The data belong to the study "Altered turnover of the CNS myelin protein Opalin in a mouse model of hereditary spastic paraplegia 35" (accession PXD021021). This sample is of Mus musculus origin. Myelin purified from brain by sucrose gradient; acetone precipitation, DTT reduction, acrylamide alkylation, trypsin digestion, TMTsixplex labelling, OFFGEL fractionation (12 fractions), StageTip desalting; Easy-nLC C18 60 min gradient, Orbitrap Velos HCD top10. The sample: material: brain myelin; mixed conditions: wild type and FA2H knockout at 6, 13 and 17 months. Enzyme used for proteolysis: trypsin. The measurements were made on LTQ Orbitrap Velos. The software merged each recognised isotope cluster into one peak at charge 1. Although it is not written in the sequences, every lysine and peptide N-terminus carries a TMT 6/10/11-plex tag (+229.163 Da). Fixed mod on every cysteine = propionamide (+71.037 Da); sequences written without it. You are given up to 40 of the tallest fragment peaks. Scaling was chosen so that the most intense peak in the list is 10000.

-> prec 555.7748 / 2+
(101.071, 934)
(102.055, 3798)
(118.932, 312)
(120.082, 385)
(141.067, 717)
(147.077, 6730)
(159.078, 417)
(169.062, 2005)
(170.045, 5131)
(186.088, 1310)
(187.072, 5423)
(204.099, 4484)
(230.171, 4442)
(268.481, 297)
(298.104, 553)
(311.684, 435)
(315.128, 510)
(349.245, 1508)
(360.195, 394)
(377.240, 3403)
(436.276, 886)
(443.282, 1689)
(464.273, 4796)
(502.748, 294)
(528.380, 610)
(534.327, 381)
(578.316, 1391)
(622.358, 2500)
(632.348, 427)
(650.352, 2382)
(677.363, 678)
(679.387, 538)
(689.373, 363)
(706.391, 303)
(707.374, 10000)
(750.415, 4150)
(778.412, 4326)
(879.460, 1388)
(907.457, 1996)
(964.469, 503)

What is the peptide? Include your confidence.
FSWGAEGQ
Estimated probability: 99%
Next best: nothing close

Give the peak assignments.
101.07: immonium Q
102.06: immonium E
120.08: immonium F
147.08: y1+
186.09: y2-H2O+
187.07: y2-NH3+
204.10: y2+
230.17: intact tag
315.13: y3-H2O+
349.25: a1+
377.24: b1+
436.28: a2+
464.27: b2+
622.36: a3+
632.35: b3-H2O+
650.35: b3+
707.37: b4+
750.42: a5+
778.41: b5+
879.46: a6+
907.46: b6+
964.47: b7+

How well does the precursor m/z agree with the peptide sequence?
The calculated m/z equals 555.7745; accordingly, the error equals +0.5 ppm.

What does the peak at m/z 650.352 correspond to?
Identity of m/z 650.352: b3+ - the first 3 residues (FSW), charge 1+.